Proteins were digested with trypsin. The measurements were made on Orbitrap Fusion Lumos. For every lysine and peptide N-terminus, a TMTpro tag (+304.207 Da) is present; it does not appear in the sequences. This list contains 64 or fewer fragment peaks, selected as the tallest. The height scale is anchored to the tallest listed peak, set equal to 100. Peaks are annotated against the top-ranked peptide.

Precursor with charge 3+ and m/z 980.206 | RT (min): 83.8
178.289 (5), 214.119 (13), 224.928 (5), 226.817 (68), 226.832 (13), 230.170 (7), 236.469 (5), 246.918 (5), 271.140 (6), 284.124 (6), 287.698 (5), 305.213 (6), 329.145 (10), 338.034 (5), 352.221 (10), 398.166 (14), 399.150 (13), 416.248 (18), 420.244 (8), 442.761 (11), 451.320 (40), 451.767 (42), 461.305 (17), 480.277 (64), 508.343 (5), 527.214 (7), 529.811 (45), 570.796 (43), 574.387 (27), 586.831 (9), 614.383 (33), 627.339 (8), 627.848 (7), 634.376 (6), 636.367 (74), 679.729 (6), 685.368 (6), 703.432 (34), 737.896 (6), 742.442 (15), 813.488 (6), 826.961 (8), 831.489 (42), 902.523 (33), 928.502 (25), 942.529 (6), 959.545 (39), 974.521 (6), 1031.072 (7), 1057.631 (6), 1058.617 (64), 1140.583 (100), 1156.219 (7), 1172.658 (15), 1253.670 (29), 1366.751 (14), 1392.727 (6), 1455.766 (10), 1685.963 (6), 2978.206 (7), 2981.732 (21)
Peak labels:
451.320 y1
614.383 y2
742.442 y3
928.502 y5
1140.583 y7
570.796 y7^2
1253.670 y8
627.339 y8^2
1366.751 y9
461.305 b2
574.387 b3
703.432 b4
831.489 b5
902.523 b6
959.545 b7
1058.617 b8
1172.658 b9
942.529 b7-NH3
1455.766 b12-H2O
974.521 prec-NH3^3
214.119 int. VN
271.140 int. GVN
329.145 int. EQA
399.150 int. PDGE
305.213 cleaved tag
Putative IDs: {"GVLEQAGVNVDSVILPDGEQYK": "confident"}
PTMs: only the fixed ones; Share of listed intensity explained: 55%; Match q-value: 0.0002; Observed mass: 2937.596 Da; Order taken from the database: G1-V2, V10-V13, P16-D17, G18-E19